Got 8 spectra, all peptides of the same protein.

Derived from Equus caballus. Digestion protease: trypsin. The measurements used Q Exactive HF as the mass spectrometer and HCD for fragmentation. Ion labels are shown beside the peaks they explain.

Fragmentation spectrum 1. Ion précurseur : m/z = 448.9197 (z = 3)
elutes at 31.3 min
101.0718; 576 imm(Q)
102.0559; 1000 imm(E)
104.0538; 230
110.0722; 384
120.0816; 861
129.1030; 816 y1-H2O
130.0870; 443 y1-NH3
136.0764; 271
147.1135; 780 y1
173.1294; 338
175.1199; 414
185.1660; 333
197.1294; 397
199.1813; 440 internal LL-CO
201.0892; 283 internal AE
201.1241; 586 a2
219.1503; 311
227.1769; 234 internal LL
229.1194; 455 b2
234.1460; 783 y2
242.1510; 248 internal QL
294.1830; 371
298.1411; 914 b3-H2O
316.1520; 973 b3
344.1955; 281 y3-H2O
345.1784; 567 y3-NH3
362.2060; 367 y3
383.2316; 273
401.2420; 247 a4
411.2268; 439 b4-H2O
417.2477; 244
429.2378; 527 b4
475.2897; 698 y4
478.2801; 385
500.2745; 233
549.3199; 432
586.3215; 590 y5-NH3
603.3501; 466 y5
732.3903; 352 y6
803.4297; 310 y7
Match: LDSLLAEQLQSK
How sure: 99%

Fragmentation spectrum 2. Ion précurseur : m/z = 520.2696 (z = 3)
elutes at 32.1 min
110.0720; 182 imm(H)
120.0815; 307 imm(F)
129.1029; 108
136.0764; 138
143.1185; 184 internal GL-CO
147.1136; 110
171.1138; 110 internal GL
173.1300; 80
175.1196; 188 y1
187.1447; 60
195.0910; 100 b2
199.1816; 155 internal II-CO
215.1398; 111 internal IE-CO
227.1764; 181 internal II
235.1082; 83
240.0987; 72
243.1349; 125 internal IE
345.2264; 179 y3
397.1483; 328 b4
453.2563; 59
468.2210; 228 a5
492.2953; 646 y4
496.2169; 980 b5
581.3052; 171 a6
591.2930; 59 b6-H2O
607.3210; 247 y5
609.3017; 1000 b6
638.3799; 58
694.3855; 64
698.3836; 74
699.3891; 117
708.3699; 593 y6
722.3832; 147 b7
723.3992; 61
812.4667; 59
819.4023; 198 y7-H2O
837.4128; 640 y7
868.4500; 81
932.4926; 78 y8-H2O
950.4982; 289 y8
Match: HGSDVIIETDFGLR
How sure: 99%

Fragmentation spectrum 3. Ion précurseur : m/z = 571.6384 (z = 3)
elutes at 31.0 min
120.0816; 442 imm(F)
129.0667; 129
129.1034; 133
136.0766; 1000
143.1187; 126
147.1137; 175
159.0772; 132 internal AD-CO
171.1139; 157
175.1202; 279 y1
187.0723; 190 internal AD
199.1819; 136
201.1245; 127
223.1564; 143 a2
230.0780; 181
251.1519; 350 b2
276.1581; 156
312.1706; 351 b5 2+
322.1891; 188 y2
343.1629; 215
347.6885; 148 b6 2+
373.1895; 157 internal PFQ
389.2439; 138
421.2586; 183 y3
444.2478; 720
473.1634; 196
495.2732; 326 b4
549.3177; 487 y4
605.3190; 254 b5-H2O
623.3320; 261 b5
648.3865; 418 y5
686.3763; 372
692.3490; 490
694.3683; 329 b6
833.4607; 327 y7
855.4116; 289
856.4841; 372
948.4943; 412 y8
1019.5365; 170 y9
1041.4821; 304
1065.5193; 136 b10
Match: HLPFQAADGQVQVFR
How sure: 99%
Another precursor seems to contribute: DNENVVGEYSSELEK, charge 3, m/z 571.26; its peaks: 147.1137 = y1, 230.0780 = b2, 276.1581 = y2, 389.2439 = y3, 473.1634 = b4, 692.3490 = y6, 855.4116 = y7, 1041.4821 = y9

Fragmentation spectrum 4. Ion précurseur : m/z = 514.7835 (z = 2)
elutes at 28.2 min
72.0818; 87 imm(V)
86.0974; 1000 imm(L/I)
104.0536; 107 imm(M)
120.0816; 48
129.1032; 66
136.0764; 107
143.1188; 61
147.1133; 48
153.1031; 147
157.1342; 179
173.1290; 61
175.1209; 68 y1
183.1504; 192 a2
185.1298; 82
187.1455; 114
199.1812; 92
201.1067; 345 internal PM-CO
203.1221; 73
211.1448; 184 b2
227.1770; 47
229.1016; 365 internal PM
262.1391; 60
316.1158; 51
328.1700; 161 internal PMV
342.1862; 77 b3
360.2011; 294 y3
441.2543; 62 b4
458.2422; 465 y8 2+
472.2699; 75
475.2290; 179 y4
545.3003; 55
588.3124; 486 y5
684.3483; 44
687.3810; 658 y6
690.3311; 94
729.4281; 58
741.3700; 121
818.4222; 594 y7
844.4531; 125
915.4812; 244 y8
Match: LPMVLDQGR
How sure: 99%

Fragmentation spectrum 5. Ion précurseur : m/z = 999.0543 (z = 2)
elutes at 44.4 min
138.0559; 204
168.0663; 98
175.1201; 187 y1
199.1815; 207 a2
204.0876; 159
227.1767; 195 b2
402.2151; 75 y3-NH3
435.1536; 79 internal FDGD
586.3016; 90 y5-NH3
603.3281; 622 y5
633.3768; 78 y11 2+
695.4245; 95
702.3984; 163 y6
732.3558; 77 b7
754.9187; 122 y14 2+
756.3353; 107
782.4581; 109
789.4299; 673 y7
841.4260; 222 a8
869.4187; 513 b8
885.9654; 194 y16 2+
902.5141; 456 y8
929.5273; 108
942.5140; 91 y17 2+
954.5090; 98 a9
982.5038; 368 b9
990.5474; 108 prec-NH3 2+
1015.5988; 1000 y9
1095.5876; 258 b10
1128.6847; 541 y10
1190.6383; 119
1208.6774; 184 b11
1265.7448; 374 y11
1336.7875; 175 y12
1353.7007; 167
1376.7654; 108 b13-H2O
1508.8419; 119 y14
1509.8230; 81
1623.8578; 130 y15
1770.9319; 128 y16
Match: LLFDGDAHILISVPSPFR
How sure: 99%
Another precursor seems to contribute: ATENDIYNFFSPLNPVR, charge 2, m/z 999.00; its peaks: 695.4245 = y6, 782.4581 = y7, 929.5273 = y8, 1190.6383 = y10, 1353.7007 = y11

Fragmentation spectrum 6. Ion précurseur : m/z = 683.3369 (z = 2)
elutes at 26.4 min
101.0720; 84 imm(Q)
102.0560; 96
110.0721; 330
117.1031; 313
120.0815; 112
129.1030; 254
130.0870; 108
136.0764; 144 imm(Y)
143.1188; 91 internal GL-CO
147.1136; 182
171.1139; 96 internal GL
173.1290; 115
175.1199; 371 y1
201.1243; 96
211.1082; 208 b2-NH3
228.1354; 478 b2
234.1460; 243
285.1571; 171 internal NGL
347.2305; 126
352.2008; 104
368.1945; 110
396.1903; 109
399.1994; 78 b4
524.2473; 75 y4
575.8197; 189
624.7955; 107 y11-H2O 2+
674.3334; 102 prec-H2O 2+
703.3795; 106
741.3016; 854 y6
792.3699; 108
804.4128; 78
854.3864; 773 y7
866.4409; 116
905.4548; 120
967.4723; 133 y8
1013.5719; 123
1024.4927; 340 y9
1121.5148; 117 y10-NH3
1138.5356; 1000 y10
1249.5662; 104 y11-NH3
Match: VQNGLLGC(+57.02)YADR
How sure: 99%
Another precursor seems to contribute: ITHYNYLILSK, charge 2, m/z 682.89; its peaks: 147.1136 = y1, 234.1460 = y2, 347.2305 = y3, 352.2008 = b3, 792.3699 = b6, 905.4548 = b7, 1013.5719 = y8

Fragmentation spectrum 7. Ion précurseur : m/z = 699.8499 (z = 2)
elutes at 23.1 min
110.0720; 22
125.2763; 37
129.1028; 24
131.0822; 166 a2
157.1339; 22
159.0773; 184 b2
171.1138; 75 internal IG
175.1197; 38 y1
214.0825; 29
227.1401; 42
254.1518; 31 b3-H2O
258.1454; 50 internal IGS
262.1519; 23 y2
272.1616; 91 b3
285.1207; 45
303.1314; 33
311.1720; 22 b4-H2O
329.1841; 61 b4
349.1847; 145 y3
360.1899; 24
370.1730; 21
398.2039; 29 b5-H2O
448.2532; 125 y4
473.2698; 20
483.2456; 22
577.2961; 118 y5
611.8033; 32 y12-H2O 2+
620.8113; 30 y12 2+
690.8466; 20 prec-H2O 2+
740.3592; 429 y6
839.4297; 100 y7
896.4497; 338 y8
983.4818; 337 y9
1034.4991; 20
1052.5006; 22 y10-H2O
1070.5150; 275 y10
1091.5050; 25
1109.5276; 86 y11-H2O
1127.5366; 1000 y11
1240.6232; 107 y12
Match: SAIGSSGVYEVSSR
How sure: 99%

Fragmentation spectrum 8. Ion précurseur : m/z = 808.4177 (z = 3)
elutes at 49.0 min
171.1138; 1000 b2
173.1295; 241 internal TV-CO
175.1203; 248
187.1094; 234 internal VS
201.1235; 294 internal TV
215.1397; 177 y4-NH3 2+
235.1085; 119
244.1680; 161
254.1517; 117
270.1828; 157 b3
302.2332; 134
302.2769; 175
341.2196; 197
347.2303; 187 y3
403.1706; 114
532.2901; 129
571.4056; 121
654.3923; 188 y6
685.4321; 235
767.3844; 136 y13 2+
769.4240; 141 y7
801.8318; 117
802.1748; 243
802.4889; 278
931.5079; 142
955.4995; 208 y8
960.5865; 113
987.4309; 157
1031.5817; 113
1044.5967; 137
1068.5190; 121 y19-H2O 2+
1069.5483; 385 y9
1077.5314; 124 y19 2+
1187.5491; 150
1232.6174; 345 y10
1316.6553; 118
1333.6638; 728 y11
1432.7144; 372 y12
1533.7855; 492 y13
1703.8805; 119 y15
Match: AVVSTDFGLTVTYNWDAHVTVK
How sure: 99%

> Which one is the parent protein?
Fc gamma binding protein (FCGBP, A0A3Q2I7S8).